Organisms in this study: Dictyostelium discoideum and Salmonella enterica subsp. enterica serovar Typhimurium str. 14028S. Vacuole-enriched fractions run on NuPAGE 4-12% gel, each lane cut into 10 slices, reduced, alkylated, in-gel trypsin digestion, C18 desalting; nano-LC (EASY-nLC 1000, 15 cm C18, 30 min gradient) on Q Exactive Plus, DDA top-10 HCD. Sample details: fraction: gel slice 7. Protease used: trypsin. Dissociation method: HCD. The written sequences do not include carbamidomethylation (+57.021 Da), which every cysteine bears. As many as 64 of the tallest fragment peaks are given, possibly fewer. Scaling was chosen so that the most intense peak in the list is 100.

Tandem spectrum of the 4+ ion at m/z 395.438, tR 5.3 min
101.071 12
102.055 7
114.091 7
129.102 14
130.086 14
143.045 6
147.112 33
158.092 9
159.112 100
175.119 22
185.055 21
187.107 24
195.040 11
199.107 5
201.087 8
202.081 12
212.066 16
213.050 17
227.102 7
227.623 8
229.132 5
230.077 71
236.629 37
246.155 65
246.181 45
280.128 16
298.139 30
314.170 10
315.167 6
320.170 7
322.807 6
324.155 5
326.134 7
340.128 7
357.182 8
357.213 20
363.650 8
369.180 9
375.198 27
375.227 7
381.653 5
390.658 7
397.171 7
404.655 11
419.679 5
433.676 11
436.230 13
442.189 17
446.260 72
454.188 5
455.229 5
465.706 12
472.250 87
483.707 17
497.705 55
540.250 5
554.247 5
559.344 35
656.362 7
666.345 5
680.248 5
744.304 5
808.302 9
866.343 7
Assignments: 175.119 -> y(1); 246.155 -> y(2); 375.198 -> y(3); 472.250 -> y(4); 236.629 -> y(4)(2+); 187.107 -> b(2); 866.343 -> b(7); 433.676 -> b(7)(2+); 497.705 -> b(8)(2+); 554.247 -> b(9)(2+); 158.092 -> y(1)-NH3; 227.623 -> y(4)-H2O(2+); 298.139 -> b(3)-H2O; 159.112 -> a(2); 199.107 -> internal PE-CO; 201.087 -> internal EA; 227.102 -> internal PE; 101.071 -> imm. Q; 102.055 -> imm. E
Best match: SVEM[Oxidation]HHEQLPEAR (0.99)
Share of listed intensity explained: 45%
Neutral mass: 1577.723 Da